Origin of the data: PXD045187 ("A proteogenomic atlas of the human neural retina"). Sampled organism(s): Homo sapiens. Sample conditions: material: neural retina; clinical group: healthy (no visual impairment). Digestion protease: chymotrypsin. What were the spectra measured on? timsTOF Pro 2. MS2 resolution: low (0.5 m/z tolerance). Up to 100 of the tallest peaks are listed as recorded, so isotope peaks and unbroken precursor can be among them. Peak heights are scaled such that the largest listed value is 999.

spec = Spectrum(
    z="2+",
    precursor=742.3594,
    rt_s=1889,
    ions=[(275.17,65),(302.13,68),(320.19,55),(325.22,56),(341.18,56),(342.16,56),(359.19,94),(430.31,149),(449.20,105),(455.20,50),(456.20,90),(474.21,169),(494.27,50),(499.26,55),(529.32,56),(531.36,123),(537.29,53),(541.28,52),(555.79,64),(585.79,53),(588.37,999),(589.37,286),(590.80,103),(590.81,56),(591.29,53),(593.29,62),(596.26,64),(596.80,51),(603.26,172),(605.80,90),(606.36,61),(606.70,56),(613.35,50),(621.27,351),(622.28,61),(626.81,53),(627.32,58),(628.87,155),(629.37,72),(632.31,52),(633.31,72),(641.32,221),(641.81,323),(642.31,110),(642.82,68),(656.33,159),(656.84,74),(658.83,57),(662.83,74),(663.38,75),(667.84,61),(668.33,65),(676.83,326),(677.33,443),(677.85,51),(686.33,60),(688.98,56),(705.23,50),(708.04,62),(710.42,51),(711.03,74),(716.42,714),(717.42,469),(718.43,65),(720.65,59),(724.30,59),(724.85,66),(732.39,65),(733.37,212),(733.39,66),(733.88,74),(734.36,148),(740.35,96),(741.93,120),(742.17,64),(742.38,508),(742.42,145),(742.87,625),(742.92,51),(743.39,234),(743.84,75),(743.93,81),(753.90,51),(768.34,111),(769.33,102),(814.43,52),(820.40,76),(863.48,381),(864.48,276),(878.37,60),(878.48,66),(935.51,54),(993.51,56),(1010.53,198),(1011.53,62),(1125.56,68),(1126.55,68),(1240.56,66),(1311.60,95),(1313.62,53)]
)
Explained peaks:
430.31 → y4
531.36 → y5 +T
588.37 → y6 +G
716.42 → y7 +Q
863.48 → y8 +F
1010.53 → y9 +F
1125.56 → y10 +D
1240.56 → y11 +D
1311.60 → y12 +A
656.33 → y12(2+)
359.19 → b4
474.21 → b5 +D
621.27 → b6 +F
768.34 → b7 +F
605.80 → b11(2+)
641.32 → b12(2+) +A
676.83 → b13(2+) +A
993.51 → y9-NH3
341.18 → b4-H2O
456.20 → b5-H2O
603.26 → b6-H2O
878.48 → b8-H2O
593.29 → a6
740.35 → a7
733.37 → parent-H2O(2+)
589.37 → y6 isotope
622.28 → b6 isotope
1011.53 → y9 isotope
Shortlist:
- TAADDFFQGTRAAL (0.99)
Modifications: none; Calculated mass: 1482.7103 Da; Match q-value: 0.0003; Source protein: Dihydropyrimidinase-related protein 1 (CRMP1, Q14194); Position in protein: 84-97; Organism: Homo sapiens; Neutral mass: 1482.704 Da; Peptide ends: one end was not made by the enzyme; Residues the ladder does not order: T1-A2